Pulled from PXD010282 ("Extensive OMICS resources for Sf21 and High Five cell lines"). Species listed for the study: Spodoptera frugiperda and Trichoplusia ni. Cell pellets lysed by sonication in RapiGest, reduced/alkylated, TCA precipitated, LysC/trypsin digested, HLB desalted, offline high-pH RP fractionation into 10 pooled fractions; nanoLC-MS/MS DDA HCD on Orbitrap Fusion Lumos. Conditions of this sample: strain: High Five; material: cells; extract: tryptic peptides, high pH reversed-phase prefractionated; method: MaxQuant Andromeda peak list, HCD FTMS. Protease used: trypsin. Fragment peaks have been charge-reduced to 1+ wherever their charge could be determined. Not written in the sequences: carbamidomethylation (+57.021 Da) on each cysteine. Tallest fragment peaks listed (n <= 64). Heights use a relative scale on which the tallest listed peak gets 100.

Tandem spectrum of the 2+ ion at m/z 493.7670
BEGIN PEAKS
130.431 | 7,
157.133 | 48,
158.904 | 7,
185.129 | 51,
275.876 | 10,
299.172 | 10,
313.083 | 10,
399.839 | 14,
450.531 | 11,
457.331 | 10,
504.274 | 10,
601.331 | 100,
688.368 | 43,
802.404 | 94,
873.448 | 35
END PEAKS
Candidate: LANSPGNVSK, probability 99%
PTMs: none
Chemical formula: C41H71N13O15
Calculated mass: 985.5193 Da
Error: +0.2 ppm
Protein: Uncharacterized protein LOC113504730 (LOC113504730, A0A7E5WS23)
Residues: 54-63
Measured neutral mass: 985.519 Da
Stretches of unproven order: G6-K10
Fragment ions: {"y5": 504.274, "y6 +P": 601.331, "y7 +S": 688.368, "y8 +N": 802.404, "y9 +A": 873.448, "b2 +LA": 185.129, "b3 +N": 299.172, "a2": 157.133}